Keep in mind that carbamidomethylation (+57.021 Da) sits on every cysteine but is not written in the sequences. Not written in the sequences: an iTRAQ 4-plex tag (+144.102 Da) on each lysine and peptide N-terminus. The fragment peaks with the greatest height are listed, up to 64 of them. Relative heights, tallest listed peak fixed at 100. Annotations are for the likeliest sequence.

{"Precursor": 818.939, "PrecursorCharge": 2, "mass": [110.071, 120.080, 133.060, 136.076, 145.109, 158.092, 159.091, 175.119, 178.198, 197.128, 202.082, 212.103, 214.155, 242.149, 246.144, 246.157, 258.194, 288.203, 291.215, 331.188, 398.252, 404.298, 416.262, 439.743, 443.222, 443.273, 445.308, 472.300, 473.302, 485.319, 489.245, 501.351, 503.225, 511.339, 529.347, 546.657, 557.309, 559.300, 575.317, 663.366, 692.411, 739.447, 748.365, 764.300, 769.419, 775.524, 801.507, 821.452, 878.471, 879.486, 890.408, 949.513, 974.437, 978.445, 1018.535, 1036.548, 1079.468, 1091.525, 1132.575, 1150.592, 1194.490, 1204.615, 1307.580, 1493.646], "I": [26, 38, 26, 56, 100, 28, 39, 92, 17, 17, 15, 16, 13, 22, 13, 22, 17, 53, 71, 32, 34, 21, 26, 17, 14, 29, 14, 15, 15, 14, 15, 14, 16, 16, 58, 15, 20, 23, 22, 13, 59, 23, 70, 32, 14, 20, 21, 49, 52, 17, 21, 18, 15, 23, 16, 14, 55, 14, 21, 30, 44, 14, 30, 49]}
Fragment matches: y1 at 133.060, y2 at 246.144, b1 at 258.194, b3 at 416.262, b4 at 529.347, b5 at 692.411, b6 at 821.452, b7 at 878.471, b8 at 949.513, b9 at 1036.548, b10 at 1150.592, b3-H2O at 398.252, b4-H2O at 511.339, b9-H2O at 1018.535, b10-H2O at 1132.575, a4 at 501.351, int(SNIQ) at 443.222, Imm-Y at 136.076, intact tag at 145.109
Putative peptide: IGTIYEGASNIQLN
Probability: 0.99
Molecular formula: C69[13C]3H117N18[15N]O24; Matched intensity: 34%; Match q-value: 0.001; Cleavage: one end was not made by the enzyme

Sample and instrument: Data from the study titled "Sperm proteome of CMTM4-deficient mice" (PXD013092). The sample was prepared from Mus musculus. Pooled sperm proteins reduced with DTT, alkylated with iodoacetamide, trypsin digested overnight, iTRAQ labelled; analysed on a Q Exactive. Peptides were produced with trypsin as the protease. The instrument was Q Exactive.